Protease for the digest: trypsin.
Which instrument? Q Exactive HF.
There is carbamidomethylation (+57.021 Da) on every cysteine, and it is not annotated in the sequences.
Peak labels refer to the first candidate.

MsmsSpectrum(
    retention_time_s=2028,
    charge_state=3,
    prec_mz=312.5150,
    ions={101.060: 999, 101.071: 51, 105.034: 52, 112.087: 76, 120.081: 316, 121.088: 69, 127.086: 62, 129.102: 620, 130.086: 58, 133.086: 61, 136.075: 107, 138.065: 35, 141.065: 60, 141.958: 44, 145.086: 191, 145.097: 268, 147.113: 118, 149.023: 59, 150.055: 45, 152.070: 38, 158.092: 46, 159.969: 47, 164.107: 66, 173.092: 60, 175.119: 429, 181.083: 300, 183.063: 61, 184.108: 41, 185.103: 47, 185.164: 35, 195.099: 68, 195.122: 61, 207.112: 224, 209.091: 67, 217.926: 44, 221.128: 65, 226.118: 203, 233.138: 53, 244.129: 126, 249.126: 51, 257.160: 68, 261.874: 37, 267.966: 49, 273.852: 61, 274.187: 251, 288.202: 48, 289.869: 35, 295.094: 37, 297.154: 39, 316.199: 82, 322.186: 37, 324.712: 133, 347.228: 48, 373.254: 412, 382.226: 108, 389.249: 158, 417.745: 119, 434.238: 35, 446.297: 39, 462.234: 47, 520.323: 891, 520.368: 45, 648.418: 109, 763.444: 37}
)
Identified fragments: [(175.119, "y1+"), (274.187, "y2+"), (373.254, "y3+"), (520.323, "y4+"), (648.418, "y5+"), (324.712, "y5++"), (763.444, "y6+"), (382.226, "y6++"), (417.745, "y7++"), (173.092, "b2+"), (158.092, "y1-NH3+"), (257.160, "y2-NH3+"), (316.199, "y5-NH3++"), (145.097, "a2+"), (462.234, "int. ADKF"), (112.087, "Imm-R-NH3"), (120.081, "Imm-F")]
Likeliest peptide: TADKFVVR, 99%
Chemical formula: C42H70N12O12 | Theoretical neutral mass: 934.5236 Da | Intensity explained: 41% | Bonds covered: 7 of 7 | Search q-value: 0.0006 | Measured neutral mass: 934.523 Da | Stretches of unproven order: none